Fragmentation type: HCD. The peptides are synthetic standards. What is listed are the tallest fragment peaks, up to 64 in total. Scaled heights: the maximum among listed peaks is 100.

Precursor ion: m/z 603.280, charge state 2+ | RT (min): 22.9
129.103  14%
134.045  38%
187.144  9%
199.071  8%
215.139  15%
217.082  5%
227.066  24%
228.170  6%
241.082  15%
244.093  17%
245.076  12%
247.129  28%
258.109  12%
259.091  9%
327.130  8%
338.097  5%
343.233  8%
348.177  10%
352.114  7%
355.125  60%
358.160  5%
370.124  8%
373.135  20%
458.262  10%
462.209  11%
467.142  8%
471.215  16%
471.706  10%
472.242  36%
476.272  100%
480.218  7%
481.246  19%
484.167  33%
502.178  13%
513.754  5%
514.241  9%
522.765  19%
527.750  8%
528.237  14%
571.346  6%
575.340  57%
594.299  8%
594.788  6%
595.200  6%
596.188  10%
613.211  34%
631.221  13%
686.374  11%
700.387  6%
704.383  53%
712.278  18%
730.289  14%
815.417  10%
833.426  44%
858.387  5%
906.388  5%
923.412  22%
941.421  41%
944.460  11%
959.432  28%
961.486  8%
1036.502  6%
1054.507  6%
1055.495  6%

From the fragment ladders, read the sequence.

For the precursor at m/z 603.280 in charge state 2+, the neutral mass is 1204.545 Da.

y series, reading in from the C-terminus, initial value water plus a proton (19.018):
y1 134.045: +115.027 = D
y2 247.129: +113.084 = L/I
y3 348.177: +101.048 = T
y4 476.272: +128.095 = K
y5 575.340: +99.068 = V
y6 704.383: +129.043 = E
y7 833.426: +129.043 = E
y8 961.486: +128.060 = Q
Subtract the last y ion from the whole peptide (MH+): 244.07 = a gap that could be D + E

b-ion ladder, read starting at the N-terminus, from a single proton (1.007):
b2 245.076: +244.069 = a gap that could be D + E, or M(+15.99) + P
b3 373.135: +128.059 = Q
b4 502.178: +129.043 = E
b5 631.221: +129.043 = E
b6 730.289: +99.068 = V
b7 858.387: +128.098 = K
b8 959.432: +101.045 = T
The last b ion falls 228.11 short of MH+ minus water, which corresponds to a gap that could be D + L/I, or E + V, or M + P

From these steps alone: {244.069}QEEVKTLD. Read L as L or I.

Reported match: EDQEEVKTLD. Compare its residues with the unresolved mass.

The gap of 244.069 is ED, calculated 244.070.
Its calculated mass is 1204.546 Da, and the precursor gives 1204.545.

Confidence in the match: 99%
Fragment assignments:
y(1): 134.045
int TL-CO: 187.144
int TL: 215.139
a(2): 217.082
b(2)-H2O: 227.066
int VK: 228.170
int EE-H2O: 241.082
int DQ: 244.093
b(2): 245.076
y(2): 247.129
int QE: 258.109
int EE: 259.091
int KTL: 343.233
y(3): 348.177
b(3)-H2O: 355.125
int EEV: 358.160
b(3): 373.135
y(4)-H2O: 458.262
b(8)-H2O(2+): 471.215
b(8)-NH3(2+): 471.706
y(8)-H2O(2+): 472.242
y(4): 476.272
b(8)(2+): 480.218
y(8)(2+): 481.246
b(4)-H2O: 484.167
b(4): 502.178
y(5): 575.340
b(5)-H2O: 613.211
b(5): 631.221
y(6)-H2O: 686.374
y(6): 704.383
b(6)-H2O: 712.278
b(6): 730.289
y(7)-H2O: 815.417
y(7): 833.426
b(7): 858.387
b(8)-H2O: 941.421
y(8)-NH3: 944.460
b(8): 959.432
y(8): 961.486
b(9)-H2O: 1054.507
b(9)-NH3: 1055.495